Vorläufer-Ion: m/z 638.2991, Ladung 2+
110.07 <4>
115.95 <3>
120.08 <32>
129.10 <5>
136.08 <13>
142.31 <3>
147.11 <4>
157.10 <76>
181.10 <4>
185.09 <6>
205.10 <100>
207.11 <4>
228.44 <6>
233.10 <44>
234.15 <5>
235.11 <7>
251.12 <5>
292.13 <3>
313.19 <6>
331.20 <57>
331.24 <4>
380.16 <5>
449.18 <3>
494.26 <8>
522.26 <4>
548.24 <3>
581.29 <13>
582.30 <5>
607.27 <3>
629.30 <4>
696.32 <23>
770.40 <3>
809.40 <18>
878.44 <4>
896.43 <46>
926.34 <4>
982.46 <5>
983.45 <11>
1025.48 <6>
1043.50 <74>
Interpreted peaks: 147.11 y1, 234.15 y2, 331.20 y3, 494.26 y4, 581.29 y5, 696.32 y6, 809.40 y7, 896.43 y8, 1043.50 y9, 522.26 y9^2+, 233.10 b2, 380.16 b3, 129.10 y1-H2O, 313.19 y3-H2O, 449.18 b4-H2O, 205.10 a2, 629.30 parent-H2O^2+, 157.10 int PS-CO, 185.09 int PS, 207.11 int FS-CO, 235.11 int FS, 120.08 F immonium, 136.08 Y immonium
Plausible peptides: {"TMFSLDSYPSK": "99%"}
Modifications: none
Precursor error: -1.3 ppm
Matched intensity: 88%
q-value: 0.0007
Stretches of unproven order: T1-M2

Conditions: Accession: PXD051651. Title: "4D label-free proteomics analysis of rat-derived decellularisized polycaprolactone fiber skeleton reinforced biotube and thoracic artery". Taxon: Rattus norvegicus. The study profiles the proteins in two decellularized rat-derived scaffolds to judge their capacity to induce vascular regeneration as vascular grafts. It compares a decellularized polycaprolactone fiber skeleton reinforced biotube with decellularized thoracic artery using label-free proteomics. The enzyme used for digestion was trypsin. Mass spectrometer: Orbitrap Fusion. Fragmentation method: HCD.